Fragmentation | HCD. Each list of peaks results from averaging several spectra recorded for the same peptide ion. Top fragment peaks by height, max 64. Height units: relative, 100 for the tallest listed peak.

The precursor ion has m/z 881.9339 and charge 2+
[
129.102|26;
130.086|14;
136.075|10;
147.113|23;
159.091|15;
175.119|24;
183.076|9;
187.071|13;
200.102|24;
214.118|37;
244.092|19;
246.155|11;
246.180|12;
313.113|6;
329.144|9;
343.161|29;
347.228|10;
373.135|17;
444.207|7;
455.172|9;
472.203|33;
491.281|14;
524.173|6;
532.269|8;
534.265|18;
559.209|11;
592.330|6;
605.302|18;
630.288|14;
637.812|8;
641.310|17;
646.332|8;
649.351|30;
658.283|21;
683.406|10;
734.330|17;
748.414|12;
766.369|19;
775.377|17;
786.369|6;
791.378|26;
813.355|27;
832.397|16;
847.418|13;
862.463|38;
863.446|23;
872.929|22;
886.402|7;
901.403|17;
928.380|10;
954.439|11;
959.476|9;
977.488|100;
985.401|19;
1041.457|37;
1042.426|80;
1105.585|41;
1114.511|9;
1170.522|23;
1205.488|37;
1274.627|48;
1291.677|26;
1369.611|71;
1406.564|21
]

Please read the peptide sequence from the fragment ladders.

For the precursor at m/z 881.9339 in charge state 2+, the neutral mass is 1761.853 Da.

Reading from the C-terminal end, the y series starts at water plus a proton (19.018):
y1 147.113: +128.095 = K
y2 246.180: +99.067 = V
y3 347.228: +101.048 = T
y5 491.281: +144.053 = a gap that may be G + S (this step gives no order)
y6 592.330: +101.049 = T
y7 649.351: +57.021 = G
y8 748.414: +99.063 = V
y9 862.463: +114.049 = N
y10 977.488: +115.025 = perhaps D
y11 1105.585: +128.097 = K
From the final y ion to the whole peptide (MH+): 657.28 = residues not identified by this step

b series read N-terminus first; origin at a proton (1.007):
b2 214.118: +213.111 = a gap that may be G + R, or N + V (this step gives no order)
b3 343.161: +129.043 = E
b4 472.203: +129.042 = E
b5 658.283: +186.080 = W
b6 786.369: +128.086 = K
b7 901.403: +115.034 = perhaps D
b9 1114.511: +213.108 = a gap that may be G + R, or N + V (this step gives no order)

That gives [213.111]EEWK[115.034]NVGT[144.053]TVK; these steps do not settle the rest.

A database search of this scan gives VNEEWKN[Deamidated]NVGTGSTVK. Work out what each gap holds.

The gap of 213.111 is VN, calculated 213.111.
The gap of 115.034 is N[Deamidated], calculated 115.027.
The gap of 144.053 is GS, calculated 144.053.
Its calculated mass is 1761.853 Da, and the precursor gives 1761.853.

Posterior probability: 0.90
Alternative assignments: VNEEWKNN[Deamidated]VGTGSTVK, 0.05
Fragment ions, assuming the first:
129.10	y1-H2O
130.09	y1-NH3
147.11	y1
159.09	Imm-W
214.12	b2
244.09	internal-NE
246.18	y2
329.14	internal-N[Deamidated]NV
343.16	b3
347.23	y3
373.14	internal-NEE
444.21	a4
455.17	b4-NH3
472.20	b4
491.28	y5
559.21	internal-NEEW
592.33	y6
630.29	a5
646.33	y12++
649.35	y7
658.28	b5
748.41	y8
766.37	y14-H2O++
775.38	y14++
786.37	b6
832.40	y15++
862.46	y9
872.93	precursor-H2O++
901.40	b7
959.48	y10-H2O
977.49	y10
1105.59	y11
1114.51	b9
1274.63	y12-NH3